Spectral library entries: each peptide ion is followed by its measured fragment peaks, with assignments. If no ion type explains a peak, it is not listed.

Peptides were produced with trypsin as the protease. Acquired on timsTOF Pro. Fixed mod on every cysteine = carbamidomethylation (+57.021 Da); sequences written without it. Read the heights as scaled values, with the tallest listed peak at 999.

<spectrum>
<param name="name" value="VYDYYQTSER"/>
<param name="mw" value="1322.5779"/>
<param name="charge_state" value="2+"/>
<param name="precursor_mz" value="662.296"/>
<mzs>235.143 378.165 391.191 442.161 492.238 570.219 602.283 620.296 766.341 783.360 928.410 946.424 1020.427 1061.450</mzs>
<intensities>44 162 82 77 240 37 77 384 52 707 33 392 23 999</intensities>
<ion>"a2" "b3" "y3" "YDY internal" "y4" "DYYQ internal" "y5-H2O" "y5" "y6-NH3" "y6" "y7-H2O" "y7" "b8" "y8"</ion>
</spectrum>
Match confidence: 0.99